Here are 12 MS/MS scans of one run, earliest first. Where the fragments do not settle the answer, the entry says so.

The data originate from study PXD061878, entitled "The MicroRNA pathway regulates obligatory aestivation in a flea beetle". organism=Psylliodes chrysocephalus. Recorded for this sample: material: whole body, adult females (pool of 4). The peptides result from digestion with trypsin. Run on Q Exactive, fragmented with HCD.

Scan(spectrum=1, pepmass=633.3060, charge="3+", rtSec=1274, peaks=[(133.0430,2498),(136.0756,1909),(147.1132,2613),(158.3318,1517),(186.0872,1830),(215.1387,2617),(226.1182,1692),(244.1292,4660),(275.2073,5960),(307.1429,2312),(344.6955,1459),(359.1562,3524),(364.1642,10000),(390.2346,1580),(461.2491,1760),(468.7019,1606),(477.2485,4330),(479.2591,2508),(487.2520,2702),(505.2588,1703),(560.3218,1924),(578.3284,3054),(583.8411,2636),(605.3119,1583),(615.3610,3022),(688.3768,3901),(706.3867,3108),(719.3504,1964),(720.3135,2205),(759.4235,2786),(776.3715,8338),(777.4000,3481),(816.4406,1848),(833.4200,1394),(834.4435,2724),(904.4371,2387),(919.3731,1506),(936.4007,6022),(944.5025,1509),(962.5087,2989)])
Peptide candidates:
1. EIVHVQAGQC[Carbamidomethyl]GNQIGC[Carbamidomethyl]K (confidence 99%)
Modified residues: carbamidomethylation on C10 and carbamidomethylation on C16
Precursor mass error: +1.4 ppm
Order taken from the database: E1-H4, A7-G8
Interpreted peaks:
364.16  y3
776.37  y7
936.40  y8
477.25  y4
688.38  b6-H2O
706.39  b6
578.33  b5
962.51  b9
834.44  b8
215.14  a2
147.11  y1
479.26  b4
133.04  Imm-C(cam)
307.14  y2
719.35  y6
560.32  b5-H2O
816.44  b8-H2O
186.09  int GQ
461.25  b4-H2O
468.70  y8²⁺
605.31  y5
944.50  b9-H2O
919.37  y8-NH3
344.70  b6-H2O²⁺

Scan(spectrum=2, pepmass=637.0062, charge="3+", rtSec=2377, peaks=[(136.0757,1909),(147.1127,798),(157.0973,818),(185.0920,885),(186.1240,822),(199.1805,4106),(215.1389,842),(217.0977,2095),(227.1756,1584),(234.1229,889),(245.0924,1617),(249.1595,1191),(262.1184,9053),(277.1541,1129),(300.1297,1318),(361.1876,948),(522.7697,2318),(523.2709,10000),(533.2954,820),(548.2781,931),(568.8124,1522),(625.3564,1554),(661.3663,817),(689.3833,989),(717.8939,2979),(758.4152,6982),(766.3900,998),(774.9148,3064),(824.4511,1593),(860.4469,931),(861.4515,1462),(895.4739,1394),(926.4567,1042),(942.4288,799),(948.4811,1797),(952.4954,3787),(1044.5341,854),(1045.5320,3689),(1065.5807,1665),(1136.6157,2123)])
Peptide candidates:
1. FNVNGGAIALGHPLAASGSR (confidence 99%)
Modified residues: none
Precursor mass error: +0.1 ppm
Order taken from the database: F1-N2, G6-A7, A15-R20
Interpreted peaks:
262.12  b2
758.42  y8
952.50  y10
774.91  y17²⁺
717.89  y16²⁺
1136.62  y12
1065.58  y11
245.09  b2-NH3
824.45  y18²⁺
625.36  y13²⁺
568.81  y12²⁺
895.47  y9
300.13  int NGGA
689.38  y15²⁺
361.19  b3
548.28  y6
234.12  a2
533.30  y11²⁺
661.37  y7

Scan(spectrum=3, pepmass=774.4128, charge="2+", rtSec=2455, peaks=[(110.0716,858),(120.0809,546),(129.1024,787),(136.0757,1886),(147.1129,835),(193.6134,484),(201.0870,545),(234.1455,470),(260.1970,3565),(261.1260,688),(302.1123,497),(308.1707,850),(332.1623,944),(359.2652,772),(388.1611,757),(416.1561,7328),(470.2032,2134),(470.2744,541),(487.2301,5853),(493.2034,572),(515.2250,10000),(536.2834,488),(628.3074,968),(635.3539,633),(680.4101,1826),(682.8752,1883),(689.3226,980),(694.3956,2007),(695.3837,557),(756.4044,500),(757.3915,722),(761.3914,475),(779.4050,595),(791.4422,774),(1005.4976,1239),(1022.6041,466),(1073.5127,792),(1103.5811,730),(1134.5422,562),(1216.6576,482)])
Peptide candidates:
1. M[Oxidation]LALGGTAVGTGLNTR (confidence 60%)
2. another sequence or form (confidence 40%)
Interpreted peaks:
332.16  b3
1103.58  y12
261.13  b2
635.35  y14-H2O²⁺
1216.66  y13

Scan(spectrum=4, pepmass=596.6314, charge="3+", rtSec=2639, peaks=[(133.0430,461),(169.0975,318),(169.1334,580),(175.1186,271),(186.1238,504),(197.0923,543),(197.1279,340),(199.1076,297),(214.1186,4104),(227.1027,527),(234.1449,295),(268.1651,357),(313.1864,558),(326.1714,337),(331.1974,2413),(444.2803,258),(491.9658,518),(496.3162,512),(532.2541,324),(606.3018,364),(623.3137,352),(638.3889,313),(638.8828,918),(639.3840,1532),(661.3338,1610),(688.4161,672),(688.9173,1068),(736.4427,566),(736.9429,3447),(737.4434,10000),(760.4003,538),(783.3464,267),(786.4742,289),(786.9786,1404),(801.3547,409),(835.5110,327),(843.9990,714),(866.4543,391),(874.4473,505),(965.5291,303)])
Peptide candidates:
1. NPTLGGTC[Carbamidomethyl]LNVGC[Carbamidomethyl]IPSK (confidence 90%)
Modified residues: carbamidomethylation on C8 and carbamidomethylation on C13
Precursor mass error: +1.0 ppm
Order taken from the database: N1-C8, G12-C13, S16-K17
Interpreted peaks:
331.20  y3
661.33  y6
313.19  y3-H2O
760.40  y7
874.45  y8
133.04  Imm-C(cam)
801.35  b8
623.31  b7-H2O
234.14  y2
783.35  b8-H2O
444.28  y4

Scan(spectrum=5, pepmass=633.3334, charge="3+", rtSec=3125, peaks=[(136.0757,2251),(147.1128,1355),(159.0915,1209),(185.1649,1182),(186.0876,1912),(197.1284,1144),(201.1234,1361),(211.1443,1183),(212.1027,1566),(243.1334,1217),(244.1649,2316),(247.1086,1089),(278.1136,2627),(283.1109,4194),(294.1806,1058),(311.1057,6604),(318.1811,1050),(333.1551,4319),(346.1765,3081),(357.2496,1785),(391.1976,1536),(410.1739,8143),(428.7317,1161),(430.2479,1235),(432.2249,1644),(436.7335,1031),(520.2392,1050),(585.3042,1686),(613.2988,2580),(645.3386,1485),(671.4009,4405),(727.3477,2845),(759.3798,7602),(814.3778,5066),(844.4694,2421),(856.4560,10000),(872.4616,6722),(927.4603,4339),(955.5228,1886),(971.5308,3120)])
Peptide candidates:
1. RPLYDNIVLSGGSTMFK (confidence 99%)
Modified residues: none
Precursor mass error: +0.8 ppm
Order taken from the database: R1-D5, S13-M15
Interpreted peaks:
759.38  b6
872.46  b7
814.38  y8
927.46  y9
971.53  b8
727.35  y7
613.30  y5
844.47  a7
136.08  Imm-Y
645.34  b5
147.11  y1
294.18  y2
436.73  b7²⁺
Likely interfering peptide: M[Oxidation]YVPESLWPK (2+, m/z 633.32): y2 244.16, b2 311.11, b3 410.17, y3 430.25, y7 856.46, y8 955.52

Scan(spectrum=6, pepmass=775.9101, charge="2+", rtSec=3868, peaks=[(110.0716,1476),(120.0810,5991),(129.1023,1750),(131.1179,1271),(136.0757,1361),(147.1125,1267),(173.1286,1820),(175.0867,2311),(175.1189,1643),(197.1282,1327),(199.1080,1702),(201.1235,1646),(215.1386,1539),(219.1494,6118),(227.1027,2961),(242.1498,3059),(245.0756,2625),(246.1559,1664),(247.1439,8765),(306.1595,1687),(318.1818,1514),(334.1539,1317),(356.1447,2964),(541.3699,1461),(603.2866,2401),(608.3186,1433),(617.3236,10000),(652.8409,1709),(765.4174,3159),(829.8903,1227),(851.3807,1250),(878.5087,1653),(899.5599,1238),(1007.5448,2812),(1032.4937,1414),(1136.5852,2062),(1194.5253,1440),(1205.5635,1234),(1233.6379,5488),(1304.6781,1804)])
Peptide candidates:
1. VFAPEEISSMVLTK (confidence 99%)
Modified residues: none
Precursor mass error: -0.3 ppm
Order taken from the database: V1-F2, S8-T13
Interpreted peaks:
617.32  y11²⁺
247.14  b2
219.15  a2
120.08  Imm-F
1233.64  y11
765.42  y7
356.14  int PEE
227.10  int PE
1007.54  y9
1136.59  y10
173.13  int IS-CO
1304.68  y12
129.10  y1-H2O
652.84  y12²⁺
199.11  int PE-CO
878.51  y8
201.12  int IS
215.14  int LT
318.18  b3
608.32  y11-H2O²⁺
197.13  int LT-H2O
147.11  y1

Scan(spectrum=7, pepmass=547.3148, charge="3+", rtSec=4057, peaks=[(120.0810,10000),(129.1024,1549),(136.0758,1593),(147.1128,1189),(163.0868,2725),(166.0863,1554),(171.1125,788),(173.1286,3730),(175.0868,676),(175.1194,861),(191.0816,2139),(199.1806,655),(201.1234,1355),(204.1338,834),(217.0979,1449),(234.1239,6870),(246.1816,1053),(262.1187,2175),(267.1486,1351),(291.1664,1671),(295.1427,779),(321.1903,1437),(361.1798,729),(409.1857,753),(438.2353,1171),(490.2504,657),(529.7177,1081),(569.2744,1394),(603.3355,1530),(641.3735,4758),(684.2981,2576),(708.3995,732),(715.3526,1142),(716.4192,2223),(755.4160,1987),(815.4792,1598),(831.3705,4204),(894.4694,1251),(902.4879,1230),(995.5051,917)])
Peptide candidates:
1. TVSGVNGPLVILEDVK (confidence 90%)
Modified residues: none
Precursor mass error: +2.0 ppm
Order taken from the database: T1-V2, S3-V10, E13-D14
Interpreted peaks:
173.13  a2
716.42  y6
129.10  y1-H2O
603.34  y5
201.12  b2
147.11  y1
246.18  y2
490.25  y4
Likely interfering peptide: NFFDMFSGK (2+, m/z 546.74): y2 204.13, b2 262.12, y3 291.17, b3 409.19, y4 438.24, y5 569.27, y6 684.30, y7 831.37

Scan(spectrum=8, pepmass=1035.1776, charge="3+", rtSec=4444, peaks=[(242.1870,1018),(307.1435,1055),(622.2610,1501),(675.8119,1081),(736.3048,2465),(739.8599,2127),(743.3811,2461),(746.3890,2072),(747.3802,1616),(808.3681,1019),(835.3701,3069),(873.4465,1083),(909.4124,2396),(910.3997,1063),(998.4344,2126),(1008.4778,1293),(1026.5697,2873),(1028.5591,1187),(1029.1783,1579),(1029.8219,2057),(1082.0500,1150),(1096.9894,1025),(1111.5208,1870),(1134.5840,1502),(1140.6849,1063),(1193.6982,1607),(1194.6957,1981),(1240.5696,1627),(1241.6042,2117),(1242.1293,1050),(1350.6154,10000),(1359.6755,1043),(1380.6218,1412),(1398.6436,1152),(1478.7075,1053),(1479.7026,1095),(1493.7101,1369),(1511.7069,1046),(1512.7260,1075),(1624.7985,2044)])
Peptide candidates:
1. ALWDHNVYLEGTLLKPNMVTAGAQSSC[Carbamidomethyl]K (confidence 90%)
Modified residues: carbamidomethylation on C27
Precursor mass error: -5.1 ppm
Order taken from the database: A1-V7, Y8-E10, G11-L14, P16-M18, A21-S26, C27-K28
Interpreted peaks:
1350.62  y13
909.41  y9
739.86  y14²⁺
1241.60  b10
1029.18  parent-H2O³⁺
1134.58  y21²⁺
1008.48  y10
1479.70  y14 iso1
675.81  y13²⁺
307.14  y2
1478.71  y14
808.37  y8

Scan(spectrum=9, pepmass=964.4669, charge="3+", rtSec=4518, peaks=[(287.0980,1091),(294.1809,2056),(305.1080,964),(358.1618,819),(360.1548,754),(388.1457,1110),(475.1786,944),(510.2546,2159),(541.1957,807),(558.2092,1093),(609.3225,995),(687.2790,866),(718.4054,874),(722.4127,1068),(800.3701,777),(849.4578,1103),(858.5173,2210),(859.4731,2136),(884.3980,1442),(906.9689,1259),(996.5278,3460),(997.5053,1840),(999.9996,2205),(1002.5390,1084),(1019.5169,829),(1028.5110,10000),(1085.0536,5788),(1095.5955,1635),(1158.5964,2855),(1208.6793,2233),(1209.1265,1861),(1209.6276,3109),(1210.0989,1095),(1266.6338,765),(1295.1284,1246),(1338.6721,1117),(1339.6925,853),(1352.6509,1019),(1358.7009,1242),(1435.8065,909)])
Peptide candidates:
1. STNGDTFLGGEDFDNILVHHLVSEFK (confidence 99%)
Modified residues: none
Precursor mass error: +0.5 ppm
Order taken from the database: S1-N3, G10-E11, F13-D14, N15-I16, S23-E24, F25-K26
Interpreted peaks:
1028.51  y18²⁺
1085.05  y19²⁺
996.53  y8
1209.63  y21²⁺ iso1
1158.60  y20²⁺
1208.68  y10
1000.00  y17²⁺
510.25  y4
859.47  y7
294.18  y2
1209.13  y21²⁺
1095.60  y9
906.97  y15²⁺
1295.13  y23²⁺
388.15  int TNGD
849.46  y14²⁺
558.21  b6-H2O
287.10  int NGD
722.41  y6
609.32  y5
475.18  b5
1435.81  y12
718.41  y12²⁺
1019.52  y18-H2O²⁺
1266.63  y22²⁺
360.15  b4

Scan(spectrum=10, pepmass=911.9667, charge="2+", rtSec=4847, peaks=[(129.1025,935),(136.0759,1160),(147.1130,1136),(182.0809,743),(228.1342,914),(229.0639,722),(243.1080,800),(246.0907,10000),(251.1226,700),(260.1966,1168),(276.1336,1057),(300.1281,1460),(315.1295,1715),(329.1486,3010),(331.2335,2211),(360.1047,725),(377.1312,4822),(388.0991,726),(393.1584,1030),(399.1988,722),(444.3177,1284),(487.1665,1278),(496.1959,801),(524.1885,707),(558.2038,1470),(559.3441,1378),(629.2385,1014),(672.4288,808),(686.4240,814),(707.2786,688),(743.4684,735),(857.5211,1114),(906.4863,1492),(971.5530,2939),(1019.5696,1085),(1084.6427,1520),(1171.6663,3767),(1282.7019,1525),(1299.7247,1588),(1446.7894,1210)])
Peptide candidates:
1. MNMFQSINNALDIALK (confidence 99%)
Modified residues: none
Precursor mass error: +3.9 ppm
Order taken from the database: M1-N2
Interpreted peaks:
246.09  b2
377.13  b3
1171.67  y11
971.55  y9
331.23  y3
1299.72  y12
1282.70  y12-NH3
1084.64  y10
300.13  int NNA
559.34  y5
444.32  y4
1446.79  y13
260.20  y2
147.11  y1
276.13  int FQ
393.16  int NMF
129.10  y1-H2O
228.13  int IN
672.43  y6
743.47  y7
360.10  b3-NH3
229.06  b2-NH3

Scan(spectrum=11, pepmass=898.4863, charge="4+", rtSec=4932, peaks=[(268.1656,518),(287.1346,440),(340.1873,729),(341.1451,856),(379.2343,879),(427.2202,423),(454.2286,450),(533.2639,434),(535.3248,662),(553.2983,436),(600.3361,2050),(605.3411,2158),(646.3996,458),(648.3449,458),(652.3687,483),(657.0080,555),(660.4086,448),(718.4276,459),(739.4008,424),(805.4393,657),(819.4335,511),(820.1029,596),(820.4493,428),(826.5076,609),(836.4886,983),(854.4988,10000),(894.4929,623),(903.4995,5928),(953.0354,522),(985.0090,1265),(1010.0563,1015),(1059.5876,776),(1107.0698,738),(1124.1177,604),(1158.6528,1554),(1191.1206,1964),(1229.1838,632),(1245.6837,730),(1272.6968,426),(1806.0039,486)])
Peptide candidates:
1. ANTFVASLSGVSPLEVNVPVIGGHSPETIIPVFSR (confidence 90%)
Modified residues: none
Precursor mass error: +0.5 ppm
Order taken from the database: A1-T3, F4-V11, P13-L14, P19-V20, I21-H24, P26-I29, P31-R35
Interpreted peaks:
903.50  y17²⁺
605.34  y5
1158.65  y10
1010.06  y19²⁺
1059.59  y20²⁺
1245.68  y11
340.19  int PLE
805.44  y15²⁺
1229.18  y23²⁺
894.49  y17-H2O²⁺
1124.12  y21²⁺
953.04  y18²⁺
1806.00  y17
652.37  int PLEVNV
718.43  y6
287.13  b3
553.30  int PLEVN
1272.70  y24²⁺
427.22  int SPLE

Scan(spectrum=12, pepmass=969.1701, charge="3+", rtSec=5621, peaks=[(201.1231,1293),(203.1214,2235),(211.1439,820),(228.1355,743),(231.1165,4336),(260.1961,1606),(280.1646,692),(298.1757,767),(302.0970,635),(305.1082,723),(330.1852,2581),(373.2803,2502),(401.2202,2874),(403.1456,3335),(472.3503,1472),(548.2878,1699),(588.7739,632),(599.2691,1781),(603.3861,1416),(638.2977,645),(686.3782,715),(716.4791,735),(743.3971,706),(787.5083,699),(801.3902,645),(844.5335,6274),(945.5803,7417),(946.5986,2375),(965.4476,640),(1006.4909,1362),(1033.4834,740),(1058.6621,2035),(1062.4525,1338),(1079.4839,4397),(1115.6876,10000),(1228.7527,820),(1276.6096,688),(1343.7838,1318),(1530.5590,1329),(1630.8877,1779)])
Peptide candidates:
1. MVVAFDTSNNPVTADDIGITGALMVLLK (confidence 99%)
Modified residues: none
Precursor mass error: -3.2 ppm
Order taken from the database: M1-V2, D6-N9, P11-V12, T13-D15, L27-K28
Interpreted peaks:
1115.69  y11
945.58  y9
844.53  y8
1079.48  b10
231.12  b2
403.15  int TADD
401.22  b4
330.19  b3
373.28  y3
203.12  a2
1058.66  y10
599.27  int PVTADD
1630.89  y16
548.29  b5
260.20  y2
472.35  y4
603.39  y5
1062.45  b10-NH3
1343.78  y13
201.12  int VT
1228.75  y12
298.18  int PVT
716.48  y6
787.51  y7
280.16  int PVT-H2O
965.45  b9
302.10  int ADD